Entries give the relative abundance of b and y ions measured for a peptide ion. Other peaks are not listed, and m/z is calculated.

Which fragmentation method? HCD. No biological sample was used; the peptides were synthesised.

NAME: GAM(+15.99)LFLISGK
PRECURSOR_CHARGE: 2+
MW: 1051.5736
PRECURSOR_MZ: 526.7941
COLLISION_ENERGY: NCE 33
MZ,intensity,label
129.066,0.120,b2
147.113,0.140,y1
204.134,0.220,y2
276.101,0.660,b3
291.166,0.930,y3
389.185,0.110,b4
404.250,0.450,y4
462.765,0.090,y8 2+
517.334,0.480,y5
536.254,0.060,b5
649.338,0.060,b6
664.403,1.000,y6
777.487,0.810,y7
924.522,0.140,y8

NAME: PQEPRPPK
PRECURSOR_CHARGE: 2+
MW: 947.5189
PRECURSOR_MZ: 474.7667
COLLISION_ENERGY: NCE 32
MZ,intensity,label
226.119,0.580,b2
341.218,0.130,y3
355.161,0.250,b3
426.240,0.060,y7 2+
594.372,1.000,y5
723.415,0.590,y6
851.473,0.370,y7

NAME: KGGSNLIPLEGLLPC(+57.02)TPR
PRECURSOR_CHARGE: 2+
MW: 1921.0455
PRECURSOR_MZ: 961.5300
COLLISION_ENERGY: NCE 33
MZ,intensity,label
243.145,0.010,b3
272.172,0.030,y2
330.177,0.010,b4
373.219,0.010,y3
444.220,0.030,b5
557.304,0.150,b6
630.303,0.160,y5
670.388,0.390,b7
743.387,0.030,y6
856.471,0.010,y7
880.525,0.010,b9
913.492,0.130,y8
1009.568,0.010,b10
1042.535,0.040,y9
1155.619,0.030,y10
1252.672,1.000,y11
1292.757,0.030,b13
1365.756,0.090,y12
1478.840,0.020,y13

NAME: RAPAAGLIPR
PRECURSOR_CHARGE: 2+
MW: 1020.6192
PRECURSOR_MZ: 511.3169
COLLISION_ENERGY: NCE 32
MZ,intensity,label
175.119,0.370,y1
228.146,0.280,b2
262.651,0.020,b6 2+
272.172,0.370,y2
319.193,0.040,b7 2+
385.256,0.060,y3
396.235,0.020,b4
397.748,0.310,y8 2+
433.266,0.020,y9 2+
467.272,0.020,b5
498.340,0.020,y4
524.294,0.230,b6
555.361,0.110,y5
626.398,0.170,y6
637.378,0.610,b7
697.436,0.120,y7
750.462,0.970,b8
794.488,1.000,y8
847.515,0.120,b9
865.525,0.850,y9

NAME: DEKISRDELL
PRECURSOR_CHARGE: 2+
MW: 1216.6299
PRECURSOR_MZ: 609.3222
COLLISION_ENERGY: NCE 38
MZ,intensity,label
132.102,0.120,y1
245.077,0.110,b2
245.186,0.050,y2
365.198,0.050,b6 2+
373.172,0.050,b3
422.712,0.050,b7 2+
486.256,0.110,b4
487.233,0.050,b8 2+
487.287,0.050,y8 2+
543.775,0.010,b9 2+
573.288,0.110,b5
645.357,0.060,y5
729.389,0.150,b6
732.389,0.930,y6
844.416,0.060,b7
845.473,1.000,y7
973.568,0.200,y8
1086.543,0.040,b9

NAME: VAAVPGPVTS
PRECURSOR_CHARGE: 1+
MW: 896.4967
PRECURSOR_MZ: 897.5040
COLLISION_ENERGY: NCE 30
MZ,intensity,label
171.113,0.030,b2
207.098,0.010,y2
242.150,0.120,b3
341.218,0.030,b4
403.219,0.110,y4
460.240,0.030,y5
557.293,1.000,y6
656.361,0.040,y7

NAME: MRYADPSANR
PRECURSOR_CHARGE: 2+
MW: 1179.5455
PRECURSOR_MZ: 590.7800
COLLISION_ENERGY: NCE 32
MZ,intensity,label
175.119,0.060,y1
288.149,0.040,b2
522.249,0.010,b4
544.284,1.000,y5
637.276,0.890,b5
659.311,0.020,y6
730.348,0.030,y7
821.361,0.020,b7
892.398,0.030,b8
893.411,0.080,y8
1006.441,0.030,b9